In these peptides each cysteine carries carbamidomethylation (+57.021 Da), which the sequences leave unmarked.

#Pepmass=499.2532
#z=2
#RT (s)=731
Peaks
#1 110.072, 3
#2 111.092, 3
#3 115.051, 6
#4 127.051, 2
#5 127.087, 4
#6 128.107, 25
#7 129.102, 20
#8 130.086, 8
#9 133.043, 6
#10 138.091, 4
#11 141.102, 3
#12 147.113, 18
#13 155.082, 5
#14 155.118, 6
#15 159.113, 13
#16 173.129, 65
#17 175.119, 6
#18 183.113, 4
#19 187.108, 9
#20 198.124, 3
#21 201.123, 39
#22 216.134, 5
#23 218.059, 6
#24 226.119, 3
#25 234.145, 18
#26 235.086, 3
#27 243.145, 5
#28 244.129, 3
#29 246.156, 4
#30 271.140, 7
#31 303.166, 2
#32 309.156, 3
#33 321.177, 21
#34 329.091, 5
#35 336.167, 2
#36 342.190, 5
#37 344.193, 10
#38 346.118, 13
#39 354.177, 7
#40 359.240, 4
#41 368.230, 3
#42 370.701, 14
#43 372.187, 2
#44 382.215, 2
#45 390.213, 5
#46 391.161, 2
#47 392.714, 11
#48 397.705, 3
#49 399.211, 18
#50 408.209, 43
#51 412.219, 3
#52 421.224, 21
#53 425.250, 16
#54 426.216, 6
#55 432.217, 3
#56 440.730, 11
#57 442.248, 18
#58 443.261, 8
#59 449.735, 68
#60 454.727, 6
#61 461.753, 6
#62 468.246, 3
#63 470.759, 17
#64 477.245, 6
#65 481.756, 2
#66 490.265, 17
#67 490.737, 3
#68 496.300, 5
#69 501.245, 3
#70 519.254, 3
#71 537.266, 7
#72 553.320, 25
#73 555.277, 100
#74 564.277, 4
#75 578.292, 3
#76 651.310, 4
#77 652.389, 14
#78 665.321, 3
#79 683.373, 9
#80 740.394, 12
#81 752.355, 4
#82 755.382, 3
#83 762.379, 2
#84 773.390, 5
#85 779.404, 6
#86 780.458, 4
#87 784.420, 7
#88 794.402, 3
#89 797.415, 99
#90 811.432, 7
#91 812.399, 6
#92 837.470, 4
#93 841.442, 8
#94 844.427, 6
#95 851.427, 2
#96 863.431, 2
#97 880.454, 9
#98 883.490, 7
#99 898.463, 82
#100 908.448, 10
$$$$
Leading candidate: CGQVGHLAR 0.90
Modifications: only the fixed ones; Formula: C40H68N16O12S; Monoisotopic mass: 996.4923 Da; Precursor error: -0.5 ppm; Explained intensity: 9%; Backbone bonds with an ion: 8 of 8; Observed mass: 996.492 Da; Residues the ladder does not order: none
Assigned peaks:
110.07 → imm. H
133.04 → a1
175.12 → y1
218.06 → b2
246.16 → y2
329.09 → b3-17
346.12 → b3
359.24 → y3
382.22 → y7-17^2
490.74 → precursor-17^2
496.30 → y4
553.32 → y5
652.39 → y6
752.36 → b7
837.47 → y8

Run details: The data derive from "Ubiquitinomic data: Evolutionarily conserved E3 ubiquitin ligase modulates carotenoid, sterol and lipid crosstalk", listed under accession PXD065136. Sample species: Phaffia rhodozyma. Recorded for this sample: strain: CBS 6938; genotype: wild type; material: cells; time: 12 h culture; extract: K-ε-GG ubiquitin remnant peptide enrichment. The protease used was trypsin. Instrument used: Q Exactive HF-X. Fragmentation used: HCD.